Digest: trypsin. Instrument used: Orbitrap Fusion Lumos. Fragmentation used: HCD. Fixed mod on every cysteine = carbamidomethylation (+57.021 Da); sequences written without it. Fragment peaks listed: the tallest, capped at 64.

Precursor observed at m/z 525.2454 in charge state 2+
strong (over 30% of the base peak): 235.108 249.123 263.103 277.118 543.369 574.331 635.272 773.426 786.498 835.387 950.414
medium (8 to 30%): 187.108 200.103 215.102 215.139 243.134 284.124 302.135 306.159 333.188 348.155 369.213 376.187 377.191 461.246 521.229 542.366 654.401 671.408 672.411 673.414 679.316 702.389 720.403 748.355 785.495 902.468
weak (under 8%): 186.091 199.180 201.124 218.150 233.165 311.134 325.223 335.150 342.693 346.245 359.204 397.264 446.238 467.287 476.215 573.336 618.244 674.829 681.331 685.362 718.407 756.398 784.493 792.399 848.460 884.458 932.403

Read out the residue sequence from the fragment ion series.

Taking the precursor at m/z 525.2454 with its charge of 2+, we get a neutral mass of 1048.476 Da.

y ladder from the C-terminus, baseline water + proton = 19.018:
y2 335.150: +316.132 = a gap that fits C(+57.02) + R (order open)
y3 521.229: +186.079 = W
y4 635.272: +114.043 = N
y5 748.355: +113.083 = L/I
y6 835.387: +87.032 = S
y7 950.414: +115.027 = D
Remaining mass between the last y ion and MH+: 99.07 = V

b ions: N-terminus first, starting mass one proton (1.007):
b2 215.102: +214.095 = a gap that fits D + V (order open)
b3 302.135: +87.033 = S

Result: VDSLNW<gap 316.132>, incomplete where a mass is shown. Each L may be isoleucine.

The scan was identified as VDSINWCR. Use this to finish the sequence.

C[Carbamidomethyl]R weighs 316.132, for the gap of 316.132.
Whole peptide: calculated 1048.476 Da, measured 1048.476.

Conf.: very strong
Fragment ions: y4 (635.272) | y6 (835.387) | y7 (950.414) | b2 (215.102) | y3 (521.229) | a2 (187.108) | y5 (748.355) | b3 (302.135) | b3-H2O (284.124) | y2 (335.150) | y7-H2O (932.403) | y4-NH3 (618.244)
Further peaks fit a co-eluting peptide: DFLEPVKAK, 2+, precursor 523.80. Ions: y2 (218.150) | b2 (263.103) | y3 (346.245) | b3 (376.187) | y5 (542.366) | y6 (671.408) | y7 (784.493)